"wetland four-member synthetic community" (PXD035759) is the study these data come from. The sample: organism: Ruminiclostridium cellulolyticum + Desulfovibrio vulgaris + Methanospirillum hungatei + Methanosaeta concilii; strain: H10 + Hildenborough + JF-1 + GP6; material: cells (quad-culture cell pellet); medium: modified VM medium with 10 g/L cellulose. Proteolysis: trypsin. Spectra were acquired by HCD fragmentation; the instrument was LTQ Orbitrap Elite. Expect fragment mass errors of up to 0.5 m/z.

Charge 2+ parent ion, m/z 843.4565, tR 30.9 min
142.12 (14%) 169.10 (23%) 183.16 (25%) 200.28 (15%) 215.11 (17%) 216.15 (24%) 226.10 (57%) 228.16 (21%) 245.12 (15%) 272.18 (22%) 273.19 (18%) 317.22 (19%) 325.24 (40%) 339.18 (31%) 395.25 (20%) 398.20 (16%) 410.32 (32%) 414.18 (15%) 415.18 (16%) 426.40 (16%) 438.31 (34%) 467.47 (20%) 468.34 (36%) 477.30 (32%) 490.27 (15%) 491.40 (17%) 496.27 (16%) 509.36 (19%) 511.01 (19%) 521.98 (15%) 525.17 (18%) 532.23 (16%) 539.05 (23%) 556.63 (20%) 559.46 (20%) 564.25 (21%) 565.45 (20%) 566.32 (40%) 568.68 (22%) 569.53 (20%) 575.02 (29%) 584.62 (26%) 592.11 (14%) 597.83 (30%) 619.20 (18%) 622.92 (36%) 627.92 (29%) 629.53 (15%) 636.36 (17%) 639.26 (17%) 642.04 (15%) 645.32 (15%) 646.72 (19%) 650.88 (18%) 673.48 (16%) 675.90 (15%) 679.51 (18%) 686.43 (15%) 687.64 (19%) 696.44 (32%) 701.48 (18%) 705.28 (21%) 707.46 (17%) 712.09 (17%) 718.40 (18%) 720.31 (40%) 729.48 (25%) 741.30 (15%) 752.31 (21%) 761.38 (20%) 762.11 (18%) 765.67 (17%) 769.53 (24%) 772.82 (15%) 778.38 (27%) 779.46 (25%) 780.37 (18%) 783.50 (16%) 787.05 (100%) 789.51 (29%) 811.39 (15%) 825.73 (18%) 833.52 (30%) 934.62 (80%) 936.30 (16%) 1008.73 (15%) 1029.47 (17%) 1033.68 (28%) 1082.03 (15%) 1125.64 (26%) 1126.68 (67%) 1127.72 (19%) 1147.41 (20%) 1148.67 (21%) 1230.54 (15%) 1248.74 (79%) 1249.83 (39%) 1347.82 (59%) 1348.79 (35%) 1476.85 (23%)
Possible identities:
1) LPQVTNVTLNETGTAK | 99%
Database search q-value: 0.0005; Source protein: Uncharacterized protein (Ccel_2529, B8I692); Protein positions: 396-411; Organism: Ruminiclostridium cellulolyticum; Order not shown by the fragments: P2-Q3, T5-N6, N10-E11, T12-K16
What each peak is:
mz,ion
477.30,y5
720.31,y7
833.52,y8
934.62,y9
1033.68,y10
1248.74,y12
1347.82,y13
787.05,y15²⁺
339.18,b3
438.31,b4
200.28,y2-H2O
636.36,b6-NH3
183.16,a2
410.32,a4
1249.83,y12+i
1348.79,y13+i